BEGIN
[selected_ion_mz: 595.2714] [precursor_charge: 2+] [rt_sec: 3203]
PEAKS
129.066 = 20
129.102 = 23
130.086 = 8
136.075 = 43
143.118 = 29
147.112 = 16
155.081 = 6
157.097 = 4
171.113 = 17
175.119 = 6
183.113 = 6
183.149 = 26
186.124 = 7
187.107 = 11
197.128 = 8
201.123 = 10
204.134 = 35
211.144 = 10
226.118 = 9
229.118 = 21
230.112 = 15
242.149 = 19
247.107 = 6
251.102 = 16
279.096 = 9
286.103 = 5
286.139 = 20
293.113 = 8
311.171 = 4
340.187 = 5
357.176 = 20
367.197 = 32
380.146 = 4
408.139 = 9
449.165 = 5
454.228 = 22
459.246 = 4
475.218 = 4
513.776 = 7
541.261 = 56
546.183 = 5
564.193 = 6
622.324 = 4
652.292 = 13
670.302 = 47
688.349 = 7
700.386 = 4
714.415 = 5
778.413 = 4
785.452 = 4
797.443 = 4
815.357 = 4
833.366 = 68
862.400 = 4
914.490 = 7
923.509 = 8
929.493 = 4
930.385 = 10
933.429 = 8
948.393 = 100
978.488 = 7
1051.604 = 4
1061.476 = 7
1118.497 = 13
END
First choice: AGLDYESSYGK - 0.99
Calculated monoisotopic mass: 1188.5299 Da
Mass error: -1.4 ppm
Bonds covered: 10 of 10
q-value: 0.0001
Peak annotations:
| m/z | ion |
|---|---|
| 129.066 | b2 |
| 129.102 | y1-18 |
| 130.086 | y1-17 |
| 136.075 | Y immonium |
| 143.118 | internal GL-28 |
| 147.112 | y1 |
| 171.113 | internal GL |
| 186.124 | y2-18 |
| 187.107 | y2-17 |
| 201.123 | internal LD-28 |
| 204.134 | y2 |
| 229.118 | internal LD |
| 242.149 | b3 |
| 251.102 | internal SY |
| 279.096 | internal DY |
| 286.139 | internal GLD |
| 293.113 | internal YE |
| 357.176 | b4 |
| 367.197 | y3 |
| 380.146 | internal YES |
| 408.139 | internal DYE |
| 454.228 | y4 |
| 541.261 | y5 |
| 652.292 | y6-18 |
| 670.302 | y6 |
| 815.357 | y7-18 |
| 833.366 | y7 |
| 930.385 | y8-18 |
| 948.393 | y8 |
| 1061.476 | y9 |
| 1118.497 | y10 |

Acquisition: The sample was taken from Marchantia polymorpha. The digest was prepared with trypsin. Fragmentation was carried out by HCD, with Orbitrap Exploris 480 as the instrument.